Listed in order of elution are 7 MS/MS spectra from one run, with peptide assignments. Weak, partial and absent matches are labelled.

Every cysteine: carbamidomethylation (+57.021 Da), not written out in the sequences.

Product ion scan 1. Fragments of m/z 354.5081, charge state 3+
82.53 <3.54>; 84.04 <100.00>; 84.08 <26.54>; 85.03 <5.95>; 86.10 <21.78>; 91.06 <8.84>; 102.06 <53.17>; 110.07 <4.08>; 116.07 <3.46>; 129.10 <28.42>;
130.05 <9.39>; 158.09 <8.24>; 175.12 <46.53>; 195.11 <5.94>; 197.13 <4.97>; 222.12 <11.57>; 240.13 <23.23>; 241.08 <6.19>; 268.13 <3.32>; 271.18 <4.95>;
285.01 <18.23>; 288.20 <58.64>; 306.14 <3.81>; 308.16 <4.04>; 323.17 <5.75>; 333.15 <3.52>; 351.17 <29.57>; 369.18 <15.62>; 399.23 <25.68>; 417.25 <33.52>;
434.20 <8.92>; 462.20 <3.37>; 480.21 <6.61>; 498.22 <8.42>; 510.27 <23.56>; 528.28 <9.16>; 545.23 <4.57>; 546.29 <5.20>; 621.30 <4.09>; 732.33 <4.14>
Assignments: y1 +R at 175.12, y2 +I at 288.20, y3 +E at 417.25, y4 +E at 546.29, y1-NH3 at 158.09, y2-NH3 at 271.18, y3-H2O at 399.23, y4-H2O at 528.28, b2-H2O at 240.13, b3-H2O at 369.18, b4-H2O at 498.22, a1 at 102.06, E-H2O immonium at 84.04, K-NH3 immonium at 84.08, L/I immonium at 86.10
Suggested sequence: EKEEEEIR
Match confidence: confident
Other possibilities: n/a
Calculated mass: 1060.5037 Da | Precursor mass error: -1.1 ppm | Bonds covered: 4 of 7 | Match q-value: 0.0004

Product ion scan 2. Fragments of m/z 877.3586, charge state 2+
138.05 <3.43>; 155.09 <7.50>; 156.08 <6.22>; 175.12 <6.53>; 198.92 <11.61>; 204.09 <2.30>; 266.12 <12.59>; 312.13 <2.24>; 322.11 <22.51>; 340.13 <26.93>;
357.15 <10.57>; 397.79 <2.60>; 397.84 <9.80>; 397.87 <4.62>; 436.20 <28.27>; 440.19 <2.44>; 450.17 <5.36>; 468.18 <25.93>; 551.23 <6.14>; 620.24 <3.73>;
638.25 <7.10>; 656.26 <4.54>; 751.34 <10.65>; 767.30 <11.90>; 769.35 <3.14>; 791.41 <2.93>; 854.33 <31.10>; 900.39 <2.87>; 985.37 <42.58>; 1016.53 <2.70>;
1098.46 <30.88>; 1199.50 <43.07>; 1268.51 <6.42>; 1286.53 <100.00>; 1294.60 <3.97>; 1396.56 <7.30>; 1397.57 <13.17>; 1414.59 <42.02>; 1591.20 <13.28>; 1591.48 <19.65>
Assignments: y1 +R at 175.12, y3 +CT at 436.20, y4 +D at 551.23, y6 +SE at 767.30, y7 +S at 854.33, y8 +M at 985.37, y9 +L at 1098.46, y10 +T at 1199.50, y11 +S at 1286.53, y12 +Q at 1414.59, b3 +SDH at 340.13, b4 +Q at 468.18, b6 +ST at 656.26, b7 +L at 769.35, b8 +M at 900.39, y12-NH3 at 1397.57, b3-H2O at 322.11, b4-H2O at 450.17, b6-H2O at 638.25, b7-H2O at 751.34, a3 at 312.13, a4 at 440.19, int(HQ) at 266.12
Suggested sequence: SDHQSTLMSSEDCTR
Match confidence: confident
Other possibilities: n/a
Calculated mass: 1752.7043 Da | Precursor mass error: -0.9 ppm | Bonds covered: 10 of 14 | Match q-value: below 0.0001

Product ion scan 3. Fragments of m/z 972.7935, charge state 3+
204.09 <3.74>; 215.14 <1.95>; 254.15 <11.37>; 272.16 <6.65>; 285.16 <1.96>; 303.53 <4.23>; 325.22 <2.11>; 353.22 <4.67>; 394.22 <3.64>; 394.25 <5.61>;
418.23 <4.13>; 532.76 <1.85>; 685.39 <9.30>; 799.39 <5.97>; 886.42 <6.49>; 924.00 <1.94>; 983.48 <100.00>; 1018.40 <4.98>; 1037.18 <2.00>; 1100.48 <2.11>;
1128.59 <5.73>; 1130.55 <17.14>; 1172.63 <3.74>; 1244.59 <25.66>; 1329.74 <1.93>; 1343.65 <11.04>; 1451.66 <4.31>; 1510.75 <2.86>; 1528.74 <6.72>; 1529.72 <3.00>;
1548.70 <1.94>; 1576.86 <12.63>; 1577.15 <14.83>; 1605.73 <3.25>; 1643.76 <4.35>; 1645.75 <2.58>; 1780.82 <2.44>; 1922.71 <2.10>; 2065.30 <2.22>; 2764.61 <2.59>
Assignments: y7 at 799.39, y8 +S at 886.42, y9 +P at 983.48, y10 +F at 1130.55, y11 +N at 1244.59, y12 +V at 1343.65, y14 +GQ at 1528.74, y15 +D at 1643.76, y16 +H at 1780.82, b3 +LAS at 272.16, b3-H2O at 254.15, b4-H2O at 353.22, int(VGQ) at 285.16
Suggested sequence: LASVGQMTSFNHDGQVNFPSSSSSYIR
Match confidence: fairly confident
Other possibilities: n/a
Calculated mass: 2915.3508 Da | Precursor mass error: +2.7 ppm | Bonds covered: 10 of 26 | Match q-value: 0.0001 | Species: Schistosoma mansoni

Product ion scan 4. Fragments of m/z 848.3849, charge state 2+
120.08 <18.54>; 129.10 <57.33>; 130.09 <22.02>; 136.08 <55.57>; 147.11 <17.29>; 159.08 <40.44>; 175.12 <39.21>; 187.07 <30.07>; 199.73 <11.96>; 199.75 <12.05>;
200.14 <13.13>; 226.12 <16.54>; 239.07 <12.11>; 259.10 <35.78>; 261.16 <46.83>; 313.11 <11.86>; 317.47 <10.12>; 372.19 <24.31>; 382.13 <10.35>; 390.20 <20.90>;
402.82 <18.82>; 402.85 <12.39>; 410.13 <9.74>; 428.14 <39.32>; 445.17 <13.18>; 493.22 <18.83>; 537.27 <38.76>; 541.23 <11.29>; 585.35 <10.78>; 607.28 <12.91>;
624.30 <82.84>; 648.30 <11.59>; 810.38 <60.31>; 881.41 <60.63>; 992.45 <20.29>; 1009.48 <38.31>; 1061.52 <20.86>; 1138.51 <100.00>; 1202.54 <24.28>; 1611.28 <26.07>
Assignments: y1 +K at 147.11, y2 +N at 261.16, y3 +E at 390.20, y4 +F at 537.27, y5 +S at 624.30, y6 +W at 810.38, y7 +A at 881.41, y8 +Q at 1009.48, y9 +E at 1138.51, b2 +DA at 187.07, b5 +SGN at 445.17, y1-H2O at 129.10, y1-NH3 at 130.09, y3-H2O at 372.19, y8-NH3 at 992.45, b4-H2O at 313.11, b5-NH3 at 428.14, b6-NH3 at 541.23, a2 at 159.08, int(SGN) at 259.10, F immonium at 120.08
Suggested sequence: DASGNIEQAWSFENK
Match confidence: confident
Other possibilities: n/a
Calculated mass: 1694.7536 Da | Precursor mass error: +1.0 ppm | Bonds covered: 11 of 14 | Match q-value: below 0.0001 | Species: Schistosoma mansoni

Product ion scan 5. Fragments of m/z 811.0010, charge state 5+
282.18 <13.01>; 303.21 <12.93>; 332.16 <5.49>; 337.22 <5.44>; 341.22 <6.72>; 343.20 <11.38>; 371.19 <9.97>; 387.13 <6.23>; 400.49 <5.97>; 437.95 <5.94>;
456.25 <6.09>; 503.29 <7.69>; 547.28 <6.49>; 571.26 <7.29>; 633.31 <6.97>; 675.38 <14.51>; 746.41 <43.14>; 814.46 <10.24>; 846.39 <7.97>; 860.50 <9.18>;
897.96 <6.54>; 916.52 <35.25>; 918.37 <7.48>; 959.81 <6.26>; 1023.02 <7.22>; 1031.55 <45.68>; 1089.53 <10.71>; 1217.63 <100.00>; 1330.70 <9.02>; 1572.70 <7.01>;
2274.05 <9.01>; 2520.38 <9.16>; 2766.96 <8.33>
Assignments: y2 +KR at 303.21, y4 +AE at 503.29, y6 +AT at 675.38, y7 +A at 746.41, y9 +GL at 916.52, y10 +D at 1031.55, y11 +W at 1217.63, y12 +L at 1330.70, b4 at 371.19, a4 at 343.20, int(LVQ) at 341.22
Suggested sequence: AADLVQIHPQDAEAICTHQEEINHLWDGLAATAEKR
Match confidence: fairly confident
Other possibilities: n/a
Calculated mass: 4049.9654 Da | Precursor mass error: +0.8 ppm | Bonds covered: 9 of 35 | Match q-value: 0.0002 | Species: Schistosoma mansoni

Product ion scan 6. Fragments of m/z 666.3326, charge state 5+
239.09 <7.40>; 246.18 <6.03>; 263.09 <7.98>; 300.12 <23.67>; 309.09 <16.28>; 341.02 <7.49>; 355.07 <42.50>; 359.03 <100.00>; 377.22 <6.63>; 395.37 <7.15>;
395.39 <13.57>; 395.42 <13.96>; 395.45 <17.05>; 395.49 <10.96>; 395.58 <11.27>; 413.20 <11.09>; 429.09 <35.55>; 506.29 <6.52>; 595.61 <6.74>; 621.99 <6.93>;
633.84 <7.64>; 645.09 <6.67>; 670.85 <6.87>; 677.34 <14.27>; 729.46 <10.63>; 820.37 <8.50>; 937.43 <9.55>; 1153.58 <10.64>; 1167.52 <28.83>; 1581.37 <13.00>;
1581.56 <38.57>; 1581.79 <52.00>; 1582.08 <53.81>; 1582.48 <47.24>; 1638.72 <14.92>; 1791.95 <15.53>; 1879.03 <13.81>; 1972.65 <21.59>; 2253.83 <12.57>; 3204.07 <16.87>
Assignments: y2 +VK at 246.18, y3 +M at 377.22, y5 +YH at 677.34, y7 +ME at 937.43, y9 +TE at 1167.52, y14 at 1638.72
Suggested sequence: ALPDSLLAEVNKFYKPGMSVTEMEYHMVK
Match confidence: tentative
Other possibilities: n/a

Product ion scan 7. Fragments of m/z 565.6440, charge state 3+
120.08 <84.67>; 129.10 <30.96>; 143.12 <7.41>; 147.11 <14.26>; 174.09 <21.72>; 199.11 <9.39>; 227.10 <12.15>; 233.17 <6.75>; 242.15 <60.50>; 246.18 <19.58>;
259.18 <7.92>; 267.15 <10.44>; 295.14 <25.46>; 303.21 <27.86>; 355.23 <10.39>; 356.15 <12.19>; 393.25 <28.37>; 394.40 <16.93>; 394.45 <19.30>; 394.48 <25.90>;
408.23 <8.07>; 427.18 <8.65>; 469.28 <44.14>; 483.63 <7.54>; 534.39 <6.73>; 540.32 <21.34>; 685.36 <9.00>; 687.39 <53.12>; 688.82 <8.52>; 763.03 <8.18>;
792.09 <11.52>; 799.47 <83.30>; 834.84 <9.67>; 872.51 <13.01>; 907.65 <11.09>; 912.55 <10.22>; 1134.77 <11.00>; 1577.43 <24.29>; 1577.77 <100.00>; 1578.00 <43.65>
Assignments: y1 +K at 147.11, y2 +V at 246.18, y3 +F at 393.25, y4 +F at 540.32, y5 +F at 687.39, b2 +IQ at 242.15, b3 +L at 355.23, b4 +N at 469.28, y1-H2O at 129.10, int(PEE) at 356.15, int(LFF) at 408.23, int(PEEA) at 427.18, F immonium at 120.08
Suggested sequence: IQLNPEEALFFFVK
Match confidence: confident
Other possibilities: n/a
Calculated mass: 1693.9079 Da | Precursor mass error: +1.3 ppm | Bonds covered: 8 of 13 | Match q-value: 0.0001 | Species: Schistosoma mansoni

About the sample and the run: The biological source of the sample is Schistosoma mansoni. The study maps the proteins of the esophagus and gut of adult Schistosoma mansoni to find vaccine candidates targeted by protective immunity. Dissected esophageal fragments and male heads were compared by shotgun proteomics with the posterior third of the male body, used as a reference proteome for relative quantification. Sample conditions: material: esophageal fragment; time: adult, 45 days after mouse infection. Enzyme: trypsin.